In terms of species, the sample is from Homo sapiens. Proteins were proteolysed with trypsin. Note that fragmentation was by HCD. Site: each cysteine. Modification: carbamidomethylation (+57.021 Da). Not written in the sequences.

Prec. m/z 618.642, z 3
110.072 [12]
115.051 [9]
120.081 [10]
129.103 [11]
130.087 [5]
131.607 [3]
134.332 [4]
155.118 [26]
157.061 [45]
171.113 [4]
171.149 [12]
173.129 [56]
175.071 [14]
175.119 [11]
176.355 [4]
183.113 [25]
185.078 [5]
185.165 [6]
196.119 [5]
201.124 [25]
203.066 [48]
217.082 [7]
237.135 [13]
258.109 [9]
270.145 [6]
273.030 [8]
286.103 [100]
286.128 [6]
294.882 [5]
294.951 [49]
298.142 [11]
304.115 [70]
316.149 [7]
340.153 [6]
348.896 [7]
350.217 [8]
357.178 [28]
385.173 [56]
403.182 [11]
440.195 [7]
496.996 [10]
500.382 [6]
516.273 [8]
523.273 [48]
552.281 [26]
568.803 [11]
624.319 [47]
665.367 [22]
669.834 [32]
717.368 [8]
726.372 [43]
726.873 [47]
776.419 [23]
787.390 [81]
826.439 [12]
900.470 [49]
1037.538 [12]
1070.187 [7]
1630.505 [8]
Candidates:
* SDTVLSDVHLYTPNHR - 0.99
Modifications: none
Elemental formula: C80H124N24O27
Calculated monoisotopic mass: 1852.9068 Da
Bonds covered: 11 of 15
Protein's organism: Homo sapiens
Order taken from the database: S1-D2, S6-D7, P13-H15
Marked peaks: b3-H2O (286.103); y6 (787.390); b3 (304.115); b4-H2O (385.173); TV-CO internal (173.129); y7 (900.470); y4 (523.273); b2 (203.066); y12²⁺+i (726.873); y5 (624.319); y12²⁺ (726.372); y11²⁺ (669.834); TV internal (201.124); TV-H2O internal (183.113); a2 (175.071); VH internal (237.135); y8 (1037.538); y14²⁺ (826.439); imm H (110.072); b4 (403.182); y1 (175.119); y9²⁺ (568.803); DTV-H2O internal (298.142); b5 (516.273); VHL internal (350.217); y12-H2O²⁺ (717.368); DT internal (217.082); DTV internal (316.149)